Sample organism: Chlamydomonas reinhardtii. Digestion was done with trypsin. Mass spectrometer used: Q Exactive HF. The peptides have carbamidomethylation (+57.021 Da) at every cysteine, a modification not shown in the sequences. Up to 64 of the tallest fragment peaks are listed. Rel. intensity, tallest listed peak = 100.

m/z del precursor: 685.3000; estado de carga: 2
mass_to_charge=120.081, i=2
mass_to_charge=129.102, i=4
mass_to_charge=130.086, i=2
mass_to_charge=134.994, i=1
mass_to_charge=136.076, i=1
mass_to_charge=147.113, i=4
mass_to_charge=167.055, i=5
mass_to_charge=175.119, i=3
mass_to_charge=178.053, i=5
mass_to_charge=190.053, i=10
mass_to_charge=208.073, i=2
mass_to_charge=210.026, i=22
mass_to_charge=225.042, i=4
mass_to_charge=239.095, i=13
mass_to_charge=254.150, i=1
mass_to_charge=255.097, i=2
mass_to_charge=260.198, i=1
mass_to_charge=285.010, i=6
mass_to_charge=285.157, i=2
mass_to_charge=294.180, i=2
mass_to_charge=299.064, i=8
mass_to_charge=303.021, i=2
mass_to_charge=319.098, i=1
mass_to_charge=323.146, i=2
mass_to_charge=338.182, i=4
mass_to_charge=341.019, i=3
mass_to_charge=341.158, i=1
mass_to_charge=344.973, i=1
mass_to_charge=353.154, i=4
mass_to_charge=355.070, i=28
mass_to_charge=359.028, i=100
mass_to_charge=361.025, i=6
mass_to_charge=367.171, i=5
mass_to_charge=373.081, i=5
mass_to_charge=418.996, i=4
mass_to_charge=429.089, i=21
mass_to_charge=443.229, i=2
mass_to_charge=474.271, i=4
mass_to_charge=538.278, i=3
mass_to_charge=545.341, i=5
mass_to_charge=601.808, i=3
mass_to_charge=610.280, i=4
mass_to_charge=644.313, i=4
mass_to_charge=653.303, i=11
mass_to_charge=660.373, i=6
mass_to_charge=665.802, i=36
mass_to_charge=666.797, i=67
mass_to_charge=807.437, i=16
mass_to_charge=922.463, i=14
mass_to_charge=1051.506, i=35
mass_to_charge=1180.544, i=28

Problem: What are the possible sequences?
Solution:
  (ac)-M(ox)EEDFDREIK	0.99

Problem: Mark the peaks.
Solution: 120.081 (F immonium), 129.102 (y1-H2O+), 130.086 (y1-NH3+), 147.113 (y1+), 190.053 (b1+), 255.097 (b2-CH4SO+), 260.198 (y2+), 319.098 (b2+), 545.341 (y4+), 653.303 (p-CH4SO++), 660.373 (y5+), 807.437 (y6+), 922.463 (y7+), 1051.506 (y8+), 1180.544 (y9+)

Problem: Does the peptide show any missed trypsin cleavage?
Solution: Cleavage was missed after R7, for a total of 1.